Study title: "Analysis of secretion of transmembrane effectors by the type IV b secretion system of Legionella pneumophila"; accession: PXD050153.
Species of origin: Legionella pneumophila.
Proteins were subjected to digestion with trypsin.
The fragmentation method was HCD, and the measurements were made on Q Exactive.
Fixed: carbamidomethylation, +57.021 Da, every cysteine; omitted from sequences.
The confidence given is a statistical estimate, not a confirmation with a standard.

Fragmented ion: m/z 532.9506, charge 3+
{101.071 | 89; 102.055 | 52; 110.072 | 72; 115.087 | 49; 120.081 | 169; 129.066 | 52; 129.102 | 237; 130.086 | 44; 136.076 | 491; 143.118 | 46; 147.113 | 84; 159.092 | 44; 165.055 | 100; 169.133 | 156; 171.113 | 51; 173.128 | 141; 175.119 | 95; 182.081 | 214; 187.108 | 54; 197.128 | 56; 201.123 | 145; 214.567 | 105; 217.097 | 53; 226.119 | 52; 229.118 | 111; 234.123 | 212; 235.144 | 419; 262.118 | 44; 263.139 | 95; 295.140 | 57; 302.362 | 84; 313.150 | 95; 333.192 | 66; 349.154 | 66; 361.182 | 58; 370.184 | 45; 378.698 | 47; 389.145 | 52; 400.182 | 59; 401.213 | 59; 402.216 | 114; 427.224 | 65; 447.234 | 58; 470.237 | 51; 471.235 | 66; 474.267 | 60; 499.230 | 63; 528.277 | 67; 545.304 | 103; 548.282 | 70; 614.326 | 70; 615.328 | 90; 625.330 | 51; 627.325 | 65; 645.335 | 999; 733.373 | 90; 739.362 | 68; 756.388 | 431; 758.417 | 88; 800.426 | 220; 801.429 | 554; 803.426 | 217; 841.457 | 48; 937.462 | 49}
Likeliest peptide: VEKPTSNPVPTNWK (high)
Chemical formula: C72H113N19O22
Precursor error: -0.5 ppm
Share of listed intensity explained: 37%
Cleavages seen: 8 of 13
Precursor neutral mass: 1595.830 Da
Peptide ends: one end was not made by the enzyme
Interpreted peaks:
{101.071 | 89 none; 102.055 | 52 imm(E); 110.072 | 72 none; 115.087 | 49 none; 120.081 | 169 none; 129.066 | 52 none; 129.102 | 237 y1-H2O; 130.086 | 44 y1-NH3; 136.076 | 491 none; 143.118 | 46 none; 147.113 | 84 y1; 159.092 | 44 imm(W); 165.055 | 100 none; 169.133 | 156 none; 171.113 | 51 none; 173.128 | 141 none; 175.119 | 95 none; 182.081 | 214 none; 187.108 | 54 none; 197.128 | 56 none; 201.123 | 145 a2; 214.567 | 105 none; 217.097 | 53 none; 226.119 | 52 none; 229.118 | 111 b2; 234.123 | 212 none; 235.144 | 419 none; 262.118 | 44 none; 263.139 | 95 none; 295.140 | 57 int(PTN-H2O); 302.362 | 84 none; 313.150 | 95 int(PTN); 333.192 | 66 y2; 349.154 | 66 none; 361.182 | 58 none; 370.184 | 45 b7-NH3²⁺; 378.698 | 47 b7²⁺; 389.145 | 52 none; 400.182 | 59 int(PTSN); 401.213 | 59 none; 402.216 | 114 none; 427.224 | 65 b8²⁺; 447.234 | 58 y3; 470.237 | 51 none; 471.235 | 66 none; 474.267 | 60 none; 499.230 | 63 int(PTNW); 528.277 | 67 none; 545.304 | 103 none; 548.282 | 70 y4; 614.326 | 70 none; 615.328 | 90 none; 625.330 | 51 none; 627.325 | 65 y5-H2O; 645.335 | 999 y5; 733.373 | 90 none; 739.362 | 68 b7-NH3; 756.388 | 431 b7; 758.417 | 88 none; 800.426 | 220 none; 801.429 | 554 none; 803.426 | 217 none; 841.457 | 48 y7; 937.462 | 49 none}